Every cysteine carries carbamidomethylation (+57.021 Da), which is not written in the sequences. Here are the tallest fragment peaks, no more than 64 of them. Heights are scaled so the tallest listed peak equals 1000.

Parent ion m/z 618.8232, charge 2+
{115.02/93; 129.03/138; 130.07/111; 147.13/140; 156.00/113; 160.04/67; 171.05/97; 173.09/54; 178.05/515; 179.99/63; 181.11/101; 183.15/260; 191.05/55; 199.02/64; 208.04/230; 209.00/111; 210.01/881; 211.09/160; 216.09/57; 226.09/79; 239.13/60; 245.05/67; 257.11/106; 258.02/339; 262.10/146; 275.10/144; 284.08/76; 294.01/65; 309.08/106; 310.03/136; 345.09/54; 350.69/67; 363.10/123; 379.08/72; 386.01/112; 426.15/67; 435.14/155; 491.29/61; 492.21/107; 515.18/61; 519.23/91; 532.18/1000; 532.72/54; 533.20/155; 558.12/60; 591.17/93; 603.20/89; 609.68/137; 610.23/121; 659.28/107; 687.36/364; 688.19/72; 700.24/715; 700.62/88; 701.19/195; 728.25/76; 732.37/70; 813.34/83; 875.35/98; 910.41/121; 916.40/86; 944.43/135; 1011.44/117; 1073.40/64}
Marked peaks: {"y1": 147.13, "y2": 275.10, "y3": 435.14, "y4": 532.18, "y5": 603.20, "y6": 700.24, "y6 2+": 350.69, "y7": 813.34, "y8": 910.41, "y9": 1011.44, "b2": 226.09, "y1-H2O": 129.03, "y2-H2O": 257.11, "y4-NH3": 515.18, "b2-H2O": 208.04, "b3-H2O": 309.08, "b3-NH3": 310.03, "b5-H2O": 519.23, "b7-H2O": 687.36, "b9-H2O": 944.43, "b10-NH3": 1073.40, "prec-H2O 2+": 609.68, "b7-H2O isotope": 688.19}
Candidates:
1) QPTPLPAPCQK - 0.99
Formula: C54H89N15O16S
Calculated mass: 1235.6332 Da
Precursor error: -1.1 ppm
Intensity explained: 45%

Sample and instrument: The digest was prepared with trypsin. Fragmentation was done with HCD. The fragment scans are low resolution (about ±0.5 m/z).